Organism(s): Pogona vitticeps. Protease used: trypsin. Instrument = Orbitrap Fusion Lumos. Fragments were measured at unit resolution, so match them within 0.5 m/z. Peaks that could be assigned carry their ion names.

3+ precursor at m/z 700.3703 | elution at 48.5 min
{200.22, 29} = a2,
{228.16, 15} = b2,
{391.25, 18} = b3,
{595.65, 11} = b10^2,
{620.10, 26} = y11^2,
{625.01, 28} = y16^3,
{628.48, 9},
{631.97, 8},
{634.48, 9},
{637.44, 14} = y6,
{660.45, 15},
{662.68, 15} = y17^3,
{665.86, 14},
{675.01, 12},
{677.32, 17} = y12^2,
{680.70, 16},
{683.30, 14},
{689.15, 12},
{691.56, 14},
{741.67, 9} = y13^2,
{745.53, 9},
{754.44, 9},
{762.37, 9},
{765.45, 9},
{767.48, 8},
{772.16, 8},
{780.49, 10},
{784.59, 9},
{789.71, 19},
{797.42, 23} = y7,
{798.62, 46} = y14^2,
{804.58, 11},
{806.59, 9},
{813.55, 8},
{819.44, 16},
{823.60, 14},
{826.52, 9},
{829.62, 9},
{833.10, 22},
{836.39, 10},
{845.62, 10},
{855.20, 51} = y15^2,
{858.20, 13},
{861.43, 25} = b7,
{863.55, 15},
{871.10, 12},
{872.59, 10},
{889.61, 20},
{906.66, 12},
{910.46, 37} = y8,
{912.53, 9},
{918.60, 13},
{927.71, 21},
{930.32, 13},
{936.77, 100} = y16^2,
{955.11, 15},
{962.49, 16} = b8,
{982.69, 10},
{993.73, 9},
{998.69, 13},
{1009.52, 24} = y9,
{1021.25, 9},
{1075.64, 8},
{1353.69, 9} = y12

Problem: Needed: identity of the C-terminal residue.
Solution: K, that is, lysine.

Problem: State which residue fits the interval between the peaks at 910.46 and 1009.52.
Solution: Subtraction gives 99.06, which matches the residue mass of valine (V) (99.07).

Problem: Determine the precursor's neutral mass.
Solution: Neutral mass: 2098.089 Da; formula: (m/z − 1.00728) × 3.

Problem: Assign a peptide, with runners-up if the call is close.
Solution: NLYINKDTKVIC[Carbamidomethyl]QGFTGK (confidence 99%)